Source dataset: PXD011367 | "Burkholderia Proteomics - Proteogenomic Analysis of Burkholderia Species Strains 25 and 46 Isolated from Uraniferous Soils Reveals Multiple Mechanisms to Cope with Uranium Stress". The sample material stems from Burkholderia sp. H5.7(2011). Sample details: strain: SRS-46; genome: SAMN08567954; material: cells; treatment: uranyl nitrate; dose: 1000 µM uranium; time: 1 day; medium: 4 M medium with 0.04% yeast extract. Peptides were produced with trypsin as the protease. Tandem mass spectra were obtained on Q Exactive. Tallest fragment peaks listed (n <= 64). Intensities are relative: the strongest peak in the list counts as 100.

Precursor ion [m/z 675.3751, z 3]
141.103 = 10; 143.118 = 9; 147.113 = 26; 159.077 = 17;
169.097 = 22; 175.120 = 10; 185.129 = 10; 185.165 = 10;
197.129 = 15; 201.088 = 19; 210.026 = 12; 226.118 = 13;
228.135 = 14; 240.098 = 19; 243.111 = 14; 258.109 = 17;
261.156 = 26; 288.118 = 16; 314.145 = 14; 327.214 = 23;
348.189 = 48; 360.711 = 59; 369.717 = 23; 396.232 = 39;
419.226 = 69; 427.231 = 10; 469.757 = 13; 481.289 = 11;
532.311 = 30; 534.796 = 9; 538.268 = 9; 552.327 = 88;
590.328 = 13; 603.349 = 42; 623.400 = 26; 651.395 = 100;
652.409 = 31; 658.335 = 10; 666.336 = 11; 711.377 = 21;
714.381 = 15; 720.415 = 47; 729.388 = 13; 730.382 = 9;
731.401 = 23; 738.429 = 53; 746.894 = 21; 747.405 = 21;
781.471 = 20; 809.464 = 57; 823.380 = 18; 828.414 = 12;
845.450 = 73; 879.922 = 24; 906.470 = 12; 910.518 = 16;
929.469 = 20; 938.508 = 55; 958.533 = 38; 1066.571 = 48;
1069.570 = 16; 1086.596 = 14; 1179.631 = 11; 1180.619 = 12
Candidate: [Carbamidomethyl]-RLPGAVSAEQLNQALASNK 0.70
Observed mass: 2023.103 Da
Fragment assignments: 147.113 [y1+], 261.156 [y2+], 348.189 [y3+], 419.226 [y4+], 532.311 [y5+], 603.349 [y6+], 731.401 [y7+], 845.450 [y8+], 958.533 [y9+], 1086.596 [y10+], 327.214 [b2+], 481.289 [b4+], 552.327 [b5+], 651.395 [b6+], 738.429 [b7+], 369.717 [b7++], 809.464 [b8+], 938.508 [b9+], 469.757 [b9++], 1066.571 [b10+], 590.328 [b11++], 711.377 [b13++], 746.894 [b14++], 714.381 [y7-NH3+], 1069.570 [y10-NH3+], 534.796 [y10-H2O++], 720.415 [b7-H2O+], 360.711 [b7-H2O++], 396.232 [b8-H2O++], 623.400 [a6+], 781.471 [a8+], 910.518 [a9+], 159.077 [internal-SA], 185.129 [internal-AL], 201.088 [internal-AE], 226.118 [internal-PGA], 228.135 [internal-LN], 240.098 [internal-EQ-H2O], 243.111 [internal-NQ], 258.109 [internal-EQ], 288.118 [internal-SAE], 314.145 [internal-NQA], 427.231 [internal-LNQA]